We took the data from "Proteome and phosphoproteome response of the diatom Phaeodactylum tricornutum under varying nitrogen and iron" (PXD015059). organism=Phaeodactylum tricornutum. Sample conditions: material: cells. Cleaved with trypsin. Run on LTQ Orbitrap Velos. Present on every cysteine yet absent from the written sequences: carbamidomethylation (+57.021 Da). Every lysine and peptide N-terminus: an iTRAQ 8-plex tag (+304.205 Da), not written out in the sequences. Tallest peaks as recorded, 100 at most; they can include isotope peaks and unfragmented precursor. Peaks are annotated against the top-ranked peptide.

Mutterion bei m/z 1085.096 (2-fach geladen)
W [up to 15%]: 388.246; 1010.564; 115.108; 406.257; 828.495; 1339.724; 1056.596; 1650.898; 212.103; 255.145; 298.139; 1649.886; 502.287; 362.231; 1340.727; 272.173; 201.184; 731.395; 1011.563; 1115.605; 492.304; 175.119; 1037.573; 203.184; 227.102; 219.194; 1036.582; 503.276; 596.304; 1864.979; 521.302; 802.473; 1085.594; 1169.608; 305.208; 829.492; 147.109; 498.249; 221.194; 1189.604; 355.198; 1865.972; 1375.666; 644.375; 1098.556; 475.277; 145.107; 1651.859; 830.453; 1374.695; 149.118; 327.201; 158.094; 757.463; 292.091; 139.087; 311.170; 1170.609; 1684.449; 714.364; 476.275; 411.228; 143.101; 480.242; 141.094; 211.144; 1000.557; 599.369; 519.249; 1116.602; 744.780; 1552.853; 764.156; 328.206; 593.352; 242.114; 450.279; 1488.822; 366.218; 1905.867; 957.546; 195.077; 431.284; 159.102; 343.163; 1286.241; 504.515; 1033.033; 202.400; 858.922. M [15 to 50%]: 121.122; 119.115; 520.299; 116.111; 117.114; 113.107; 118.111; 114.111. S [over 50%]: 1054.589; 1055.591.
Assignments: 175.12 y1 +R, 272.17 y2 +P, 644.38 y6, 757.46 y7 +L, 828.50 y8 +A, 957.55 y9 +E, 1054.59 y10 +P, 1169.61 y11 +D, 1339.72 y13 +GL, 1552.85 y15 +NV, 1649.89 y16 +P, 406.26 b1 +T, 520.30 b2 +N, 731.40 b4 +PN, 830.45 b5 +V, 1000.56 b7 +GL, 1115.61 b8 +D, 158.09 y1-NH3, 255.15 y2-NH3, 1036.58 y10-H2O, 1037.57 y10-NH3, 502.29 b2-H2O, 503.28 b2-NH3, 714.36 b4-NH3, 1098.56 b8-NH3, 492.30 a2, 802.47 a5, 212.10 int. NP, 227.10 int. PE, 298.14 int. PEA, 311.17 int. PNV, 596.30 int. PNVGLD, 113.11 reporter, 114.11 reporter, 115.11 reporter, 116.11 reporter, 117.11 reporter, 118.11 reporter, 119.12 reporter, 121.12 reporter, 521.30 b2 13C, 829.49 y8 13C, 1055.59 y10 13C, 1056.60 y10 13C2, 1116.60 b8 13C, 1170.61 y11 13C, 1340.73 y13 13C, 1650.90 y16 13C
Peptide: TNPNVGLDPEALSLATPR
Conf.: 0.99
Next best: none in contention
Mods: only the fixed ones
Calculated monoisotopic mass: 2168.1744 Da
Bond coverage: 13 of 17
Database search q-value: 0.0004
Protein match: Photosystem II extrinsic protein V (psbV, A0T0C6)
Protein positions: 74-91
Measured neutral mass: 2168.177 Da
Order not shown by the fragments: G6-L7, S13-T16